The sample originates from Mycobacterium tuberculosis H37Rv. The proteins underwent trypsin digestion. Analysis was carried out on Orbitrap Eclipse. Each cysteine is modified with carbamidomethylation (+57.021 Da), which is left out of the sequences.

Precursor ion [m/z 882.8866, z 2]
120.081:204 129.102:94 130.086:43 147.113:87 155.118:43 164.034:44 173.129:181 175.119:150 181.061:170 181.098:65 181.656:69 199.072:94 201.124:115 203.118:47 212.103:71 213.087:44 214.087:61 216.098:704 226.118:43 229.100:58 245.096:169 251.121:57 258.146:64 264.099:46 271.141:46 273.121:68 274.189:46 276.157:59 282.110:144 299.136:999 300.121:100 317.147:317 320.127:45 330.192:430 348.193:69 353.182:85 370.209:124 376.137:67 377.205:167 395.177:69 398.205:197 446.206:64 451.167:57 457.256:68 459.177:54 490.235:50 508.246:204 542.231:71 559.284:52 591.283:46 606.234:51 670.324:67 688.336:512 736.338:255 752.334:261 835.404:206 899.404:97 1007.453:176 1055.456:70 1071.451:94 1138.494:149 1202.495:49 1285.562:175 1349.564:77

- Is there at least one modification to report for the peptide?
  Yes. Reportable: oxidation on M11.

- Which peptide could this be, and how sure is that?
  SQTVFMGDFPM[+15.9949]MTEK [85%] / SQTVFM[+15.9949]GDFPMMTEK [10%]
The doubt is over which residue is modified.

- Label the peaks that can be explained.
  120.081,immonium F
129.102,y1-H2O
130.086,y1-NH3
147.113,y1
173.129,int(TV-CO)
199.072,b2-NH3
201.124,int(TV)
216.098,b2
245.096,int(PM[+15.9949])
258.146,y2-H2O
276.157,y2
299.136,b3-H2O
300.121,b3-NH3
317.147,b3
320.127,int(GDF)
348.193,int(TVF)
376.137,int(PM[+15.9949]M)
377.205,y3
398.205,b4-H2O
451.167,int(FMGD)
490.235,y4-H2O
508.246,y4
591.283,y5-CH4SO
688.336,y6-CH4SO
752.334,y6
835.404,y7-CH4SO
899.404,y7
1007.453,y9-CH4SO
1071.451,y9
1138.494,y10-CH4SO
1202.495,y10
1285.562,y11-CH4SO
1349.564,y11

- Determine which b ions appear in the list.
  b2 and b3.